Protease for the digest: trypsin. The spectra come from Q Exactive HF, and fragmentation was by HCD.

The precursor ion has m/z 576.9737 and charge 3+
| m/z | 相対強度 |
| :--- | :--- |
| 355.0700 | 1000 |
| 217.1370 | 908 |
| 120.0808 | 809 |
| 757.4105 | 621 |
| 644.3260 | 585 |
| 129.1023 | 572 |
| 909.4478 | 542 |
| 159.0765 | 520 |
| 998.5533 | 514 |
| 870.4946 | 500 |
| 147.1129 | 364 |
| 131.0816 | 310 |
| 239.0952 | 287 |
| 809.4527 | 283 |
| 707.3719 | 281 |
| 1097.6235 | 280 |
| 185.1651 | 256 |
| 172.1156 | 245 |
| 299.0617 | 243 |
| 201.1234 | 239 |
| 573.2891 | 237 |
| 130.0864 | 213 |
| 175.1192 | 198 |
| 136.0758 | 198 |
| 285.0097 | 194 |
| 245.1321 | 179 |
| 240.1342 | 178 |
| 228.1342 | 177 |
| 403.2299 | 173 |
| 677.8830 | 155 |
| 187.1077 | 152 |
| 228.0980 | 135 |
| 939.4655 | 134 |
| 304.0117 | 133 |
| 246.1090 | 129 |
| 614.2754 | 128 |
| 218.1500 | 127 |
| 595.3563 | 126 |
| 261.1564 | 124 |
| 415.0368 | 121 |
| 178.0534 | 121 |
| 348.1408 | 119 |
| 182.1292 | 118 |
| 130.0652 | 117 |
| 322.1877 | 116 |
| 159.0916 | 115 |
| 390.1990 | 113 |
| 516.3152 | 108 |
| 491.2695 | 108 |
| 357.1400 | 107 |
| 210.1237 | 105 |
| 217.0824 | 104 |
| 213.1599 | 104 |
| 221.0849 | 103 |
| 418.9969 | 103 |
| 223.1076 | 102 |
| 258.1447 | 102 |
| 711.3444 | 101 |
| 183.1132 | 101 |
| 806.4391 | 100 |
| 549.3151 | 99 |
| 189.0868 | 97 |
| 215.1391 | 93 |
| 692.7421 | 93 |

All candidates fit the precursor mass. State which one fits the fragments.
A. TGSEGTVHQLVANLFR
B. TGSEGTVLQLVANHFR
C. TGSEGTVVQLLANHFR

Select C (TGSEGTVVQLLANHFR). Matched fragment ions of the b and y series: 7 for A, 9 for B and 12 for C.

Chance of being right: 99%
Fragment matches: 120.0808 F immonium, 131.0816 a2, 159.0765 b2, 175.1192 y1, 228.0980 b3-H2O, 240.1342 internal GTV-H2O, 246.1090 b3, 258.1447 internal GTV, 322.1877 y2, 357.1400 b4-H2O, 491.2695 y8-NH3++, 549.3151 y9++, 573.2891 y4, 614.2754 b7-H2O, 644.3260 y5, 677.8830 y12++, 757.4105 y6, 870.4946 y7, 998.5533 y8, 1097.6235 y9